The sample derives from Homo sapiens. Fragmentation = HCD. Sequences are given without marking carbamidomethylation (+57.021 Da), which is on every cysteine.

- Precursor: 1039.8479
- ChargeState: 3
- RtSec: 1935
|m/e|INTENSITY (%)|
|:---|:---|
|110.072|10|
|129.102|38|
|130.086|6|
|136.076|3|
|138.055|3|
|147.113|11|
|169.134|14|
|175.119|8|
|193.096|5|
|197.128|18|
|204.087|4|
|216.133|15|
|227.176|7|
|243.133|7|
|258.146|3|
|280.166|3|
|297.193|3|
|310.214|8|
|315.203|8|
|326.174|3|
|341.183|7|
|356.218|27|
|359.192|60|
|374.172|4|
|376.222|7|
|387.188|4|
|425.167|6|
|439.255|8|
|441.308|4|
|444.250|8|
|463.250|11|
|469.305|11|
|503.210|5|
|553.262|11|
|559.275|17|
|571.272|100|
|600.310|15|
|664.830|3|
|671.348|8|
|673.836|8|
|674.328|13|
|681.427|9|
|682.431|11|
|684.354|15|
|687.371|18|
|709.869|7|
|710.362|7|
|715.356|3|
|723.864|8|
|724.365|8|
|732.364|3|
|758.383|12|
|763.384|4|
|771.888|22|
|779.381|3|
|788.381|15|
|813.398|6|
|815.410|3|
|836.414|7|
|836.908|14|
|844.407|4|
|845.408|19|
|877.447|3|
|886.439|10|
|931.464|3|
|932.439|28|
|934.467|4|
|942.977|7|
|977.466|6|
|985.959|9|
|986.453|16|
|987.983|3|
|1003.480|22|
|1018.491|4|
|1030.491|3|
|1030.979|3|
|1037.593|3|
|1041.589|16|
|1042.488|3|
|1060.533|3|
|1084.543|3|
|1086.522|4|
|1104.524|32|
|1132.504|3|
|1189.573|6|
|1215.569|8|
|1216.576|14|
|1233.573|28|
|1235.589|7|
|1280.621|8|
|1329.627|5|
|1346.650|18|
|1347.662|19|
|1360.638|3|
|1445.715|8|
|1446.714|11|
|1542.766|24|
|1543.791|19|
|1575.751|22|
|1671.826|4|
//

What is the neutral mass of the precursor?
In daltons, 3116.522, from (m/z − 1.00728) × 3.

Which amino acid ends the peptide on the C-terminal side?
It is lysine (K).

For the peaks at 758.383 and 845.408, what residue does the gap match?
The residue matching the gap of 87.025 is serine (S), residue mass 87.032.

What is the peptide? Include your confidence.
SKVEDKPFEETGVEPVLETASSSAHSTQK, probability 99%

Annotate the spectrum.
y1 at 147.113 | y3 at 376.222 | y4 at 463.250 | y5 at 600.310 | y6 at 671.348 | y7 at 758.383 | y8 at 845.408 | y9 at 932.439 | y10 at 1003.480 | y11 at 1104.524 | y12 at 1233.573 | y13 at 1346.650 | y13++ at 673.836 | y14 at 1445.715 | y15 at 1542.766 | y15++ at 771.888 | y16 at 1671.826 | y16++ at 836.414 | b2 at 216.133 | b3 at 315.203 | b4 at 444.250 | b5 at 559.275 | b6 at 687.371 | b9 at 1060.533 | b10 at 1189.573 | b12 at 1347.662 | b12++ at 674.328 | b13 at 1446.714 | b13++ at 723.864 | b14 at 1575.751 | b14++ at 788.381 | b15++ at 836.908 | b16++ at 886.439 | b17++ at 942.977 | y1-H2O at 129.102 | y1-NH3 at 130.086 | y2-NH3 at 258.146 | y3-NH3 at 359.192 | y10-NH3 at 986.453 | y11-H2O at 1086.522 | y12-H2O at 1215.569 | y13-H2O++ at 664.830 | y15-NH3++ at 763.384 | b3-H2O at 297.193 | b12-H2O at 1329.627 | b13-NH3++ at 715.356 | b14-H2O++ at 779.381 | b16-H2O++ at 877.447 | b17-NH3++ at 934.467 | b20-H2O++ at 1084.543 | internal PV-CO at 169.134 | internal PV at 197.128 | internal LE at 243.133 | internal PVL at 310.214 | internal VEP at 326.174 | internal DKP at 341.183 | internal PFE at 374.172 | internal ETGV at 387.188 | internal EPVL at 439.255 | immonium H at 110.072 | b13++ isotope at 724.365

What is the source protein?
Biorientation of chromosomes in cell division protein 1-like 1 (BOD1L1, Q8NFC6), residues 958 to 986.

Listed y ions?
y1, y3, y4, y5, y6, y7, y8, y9, y10, y11, y12, y13, y14, y15 and y16.

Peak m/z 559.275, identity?
The signal at m/z 559.275 is annotated b5: the first 5 residues (SKVED), charge 1+.

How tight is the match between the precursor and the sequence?
The expected m/z is 1039.8456, making the error +2.2 ppm.